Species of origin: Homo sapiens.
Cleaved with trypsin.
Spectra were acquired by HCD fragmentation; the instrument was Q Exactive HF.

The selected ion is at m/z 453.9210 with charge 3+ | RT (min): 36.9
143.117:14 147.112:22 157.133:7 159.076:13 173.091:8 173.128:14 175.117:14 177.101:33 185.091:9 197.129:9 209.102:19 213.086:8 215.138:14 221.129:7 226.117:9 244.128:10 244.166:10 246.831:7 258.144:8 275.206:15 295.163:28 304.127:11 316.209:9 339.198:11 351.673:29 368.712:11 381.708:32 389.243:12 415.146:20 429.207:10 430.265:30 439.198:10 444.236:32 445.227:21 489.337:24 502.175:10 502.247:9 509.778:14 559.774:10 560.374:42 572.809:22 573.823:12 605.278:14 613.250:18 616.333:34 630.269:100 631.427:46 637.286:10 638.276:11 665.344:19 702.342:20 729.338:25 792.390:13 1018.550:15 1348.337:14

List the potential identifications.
{"KSPDSDVAATLKK": "99%"}

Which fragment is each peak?
y1+: 147.112
y2+: 275.206
y4+: 489.337
y5+: 560.374
y6++: 316.209
y11++: 572.809
y12++: 616.333
b6+: 630.269
b7+: 729.338
internal AAT-H2O: 226.117
internal AAT: 244.128
internal PDSD: 415.146

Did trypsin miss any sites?
2, C-terminal to K1 and K12.

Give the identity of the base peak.
The peak at m/z 630.269 belongs to b6+, i.e. the first 6 residues (KSPDSD), charge 1+.

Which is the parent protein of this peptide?
Eukaryotic translation initiation factor 5B (EIF5B, O60841), residues 766 to 778.

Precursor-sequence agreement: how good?
The expected m/z is 453.9208, making the error +0.5 ppm.